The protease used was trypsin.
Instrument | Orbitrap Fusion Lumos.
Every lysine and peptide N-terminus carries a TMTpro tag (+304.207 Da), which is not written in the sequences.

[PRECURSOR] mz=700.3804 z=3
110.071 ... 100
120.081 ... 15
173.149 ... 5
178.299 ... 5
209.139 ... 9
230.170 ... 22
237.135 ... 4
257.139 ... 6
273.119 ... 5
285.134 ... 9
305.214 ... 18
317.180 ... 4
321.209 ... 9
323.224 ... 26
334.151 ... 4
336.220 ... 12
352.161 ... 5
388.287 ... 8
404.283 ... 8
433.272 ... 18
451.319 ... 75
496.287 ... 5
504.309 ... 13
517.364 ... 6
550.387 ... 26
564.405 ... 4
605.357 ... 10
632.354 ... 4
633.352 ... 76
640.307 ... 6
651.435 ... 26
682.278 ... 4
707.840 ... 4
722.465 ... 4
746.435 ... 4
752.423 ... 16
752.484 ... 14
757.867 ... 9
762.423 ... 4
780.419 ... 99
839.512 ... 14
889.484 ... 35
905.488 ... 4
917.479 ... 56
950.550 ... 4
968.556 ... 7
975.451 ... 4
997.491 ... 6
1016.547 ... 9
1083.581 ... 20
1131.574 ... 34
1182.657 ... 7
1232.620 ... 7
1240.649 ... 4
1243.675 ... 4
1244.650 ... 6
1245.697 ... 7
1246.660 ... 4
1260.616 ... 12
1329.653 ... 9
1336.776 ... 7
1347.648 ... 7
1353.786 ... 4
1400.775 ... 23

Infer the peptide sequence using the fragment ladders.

Precursor record: m/z 700.3804 | charge 3+ | neutral mass 2098.119 Da.

y ions in order from the C-terminus, measured from water plus a proton (19.018):
y1 451.319: +432.301 = K(+304.21)
y2 550.387: +99.068 = V
y3 651.435: +101.048 = T
y4 752.484: +101.049 = T
y5 839.512: +87.028 = S
y6 968.556: +129.044 = E
y7 1083.581: +115.025 = D
y8 1182.657: +99.076 = V
Taking the last y ion from MH+ leaves 916.47 = a gap, not read here

From a start of one proton (1.007), the b ions read from the N-terminal end:
b1 433.272: +432.265 = Q with the terminal +304.21
b2 504.309: +71.037 = A
b3 633.352: +129.043 = E
b4 780.419: +147.067 = F
b5 917.479: +137.060 = H
b6 1016.547: +99.068 = V
b7 1131.574: +115.027 = D
b8 1260.616: +129.042 = E
b9 1347.648: +87.032 = S

The peptide comes out as QAEFHVDESTTVK, calculated mass 2098.119 Da.

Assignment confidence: 99%
Annotated peaks:
110.07 → imm H
120.08 → imm F
209.14 → internal-HV-CO
237.14 → internal-HV
257.14 → internal-FH-CO
285.13 → internal-FH
305.21 → intact tag
352.16 → internal-HVD
433.27 → b1
451.32 → y1
504.31 → b2
550.39 → y2
605.36 → a3
633.35 → b3
651.44 → y3
752.42 → a4
752.48 → y4
780.42 → b4
839.51 → y5
889.48 → a5
917.48 → b5
950.55 → y6-H2O
968.56 → y6
1016.55 → b6
1083.58 → y7
1131.57 → b7
1182.66 → y8
1232.62 → a8
1260.62 → b8
1347.65 → b9